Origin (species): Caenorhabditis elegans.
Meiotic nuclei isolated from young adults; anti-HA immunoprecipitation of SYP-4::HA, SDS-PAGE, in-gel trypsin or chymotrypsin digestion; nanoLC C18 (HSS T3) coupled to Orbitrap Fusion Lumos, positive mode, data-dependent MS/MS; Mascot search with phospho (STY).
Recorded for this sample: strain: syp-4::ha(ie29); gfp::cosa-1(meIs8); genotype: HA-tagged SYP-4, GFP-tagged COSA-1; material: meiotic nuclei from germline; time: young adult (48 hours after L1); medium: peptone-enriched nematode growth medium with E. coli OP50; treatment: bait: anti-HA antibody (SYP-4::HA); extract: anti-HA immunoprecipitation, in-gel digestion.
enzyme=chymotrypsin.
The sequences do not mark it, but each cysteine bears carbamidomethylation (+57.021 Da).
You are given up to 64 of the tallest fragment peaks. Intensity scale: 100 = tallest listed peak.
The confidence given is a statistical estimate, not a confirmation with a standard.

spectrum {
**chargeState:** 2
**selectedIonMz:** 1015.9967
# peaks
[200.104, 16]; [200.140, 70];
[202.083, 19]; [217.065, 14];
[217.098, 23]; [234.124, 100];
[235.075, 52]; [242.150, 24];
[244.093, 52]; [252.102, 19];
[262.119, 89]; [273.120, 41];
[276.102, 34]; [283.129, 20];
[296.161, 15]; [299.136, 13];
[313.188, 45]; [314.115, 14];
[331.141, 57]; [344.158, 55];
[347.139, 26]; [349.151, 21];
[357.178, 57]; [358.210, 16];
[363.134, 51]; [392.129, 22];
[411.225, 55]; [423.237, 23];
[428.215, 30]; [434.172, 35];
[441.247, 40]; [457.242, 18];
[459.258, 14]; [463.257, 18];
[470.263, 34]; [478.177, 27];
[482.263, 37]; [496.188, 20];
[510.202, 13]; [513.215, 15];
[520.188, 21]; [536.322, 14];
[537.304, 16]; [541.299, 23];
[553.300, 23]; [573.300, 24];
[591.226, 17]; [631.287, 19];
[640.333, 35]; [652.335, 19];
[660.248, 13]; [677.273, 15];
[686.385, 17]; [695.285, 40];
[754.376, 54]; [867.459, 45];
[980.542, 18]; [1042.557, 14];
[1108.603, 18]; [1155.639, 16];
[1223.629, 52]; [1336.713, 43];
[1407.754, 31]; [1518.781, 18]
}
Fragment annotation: 200.104 = int QA | 200.140 = int AK | 202.083 = int NS | 217.065 = int SM(ox)-18 | 234.124 = a_2 | 235.075 = int SM(ox) | 242.150 = int QI | 244.093 = int DQ | 262.119 = b_2 | 273.120 = int NSA | 276.102 = int M(ox)Q | 283.129 = y_2 | 313.188 = int QAI | 331.141 = b_3-18 | 344.158 = int NSAA | 347.139 = int M(ox)QA | 349.151 = b_3 | 357.178 = int IDQ | 358.210 = int SAAK | 363.134 = int SM(ox)Q | 411.225 = y_3 | 428.215 = int QAID | 434.172 = int SM(ox)QA | 470.263 = int IDQI | 478.177 = b_4-18 | 482.263 = y_4 | 496.188 = b_4 | 510.202 = int FSM(ox)Q | 553.300 = y_5 | 631.287 = b_6-64 | 640.333 = y_6 | 677.273 = b_6-18 | 695.285 = b_6 | 754.376 = y_7 | 867.459 = y_8 | 980.542 = y_9 | 1108.603 = y_10 | 1223.629 = y_11 | 1336.713 = y_12 | 1407.754 = y_13 | 1518.781 = y_14-17
Sequences that fit:
  NFSM(ox)QAIDQIINSAAKTY - 99%
Modifications: oxidation on M4; Calculated monoisotopic mass: 2029.9779 Da; Species: Caenorhabditis elegans; Order not fixed by the main ion series: N1-F2, T17-Y18